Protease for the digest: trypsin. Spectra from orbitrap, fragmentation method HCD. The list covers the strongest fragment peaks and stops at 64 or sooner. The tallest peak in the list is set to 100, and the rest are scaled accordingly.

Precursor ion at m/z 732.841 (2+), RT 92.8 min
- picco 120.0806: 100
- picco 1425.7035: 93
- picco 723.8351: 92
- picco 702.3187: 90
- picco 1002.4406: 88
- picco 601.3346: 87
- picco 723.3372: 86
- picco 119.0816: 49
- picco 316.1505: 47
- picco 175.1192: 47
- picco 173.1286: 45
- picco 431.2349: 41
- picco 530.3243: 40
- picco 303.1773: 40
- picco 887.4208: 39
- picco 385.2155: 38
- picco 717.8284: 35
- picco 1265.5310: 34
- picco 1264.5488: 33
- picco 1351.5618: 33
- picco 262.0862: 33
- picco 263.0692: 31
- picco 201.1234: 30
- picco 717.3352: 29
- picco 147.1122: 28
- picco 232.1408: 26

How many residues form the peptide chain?
Residue count: 14.

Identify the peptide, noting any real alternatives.
ISDFDGNDGLQAGR [99%]

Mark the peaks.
[(175.1192, "y1+"), (232.1408, "y2+"), (303.1773, "y3+"), (431.2349, "y4+"), (601.3346, "y6+"), (887.4208, "y9+"), (1002.4406, "y10+"), (1264.5488, "y12+"), (1351.5618, "y13+"), (201.1234, "b2+"), (316.1505, "b3+"), (173.1286, "a2+"), (723.8351, "precursor-H2O++"), (120.0806, "Imm-F")]

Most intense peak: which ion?
The peak at m/z 120.0806 is Imm-F: the immonium ion of phenylalanine.

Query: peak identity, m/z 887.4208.
The ion at m/z 887.4208 is y9+, corresponding to the last 9 residues (GNDGLQAGR), charge 1+.

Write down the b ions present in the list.
b2 and b3.

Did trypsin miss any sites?
No site was missed.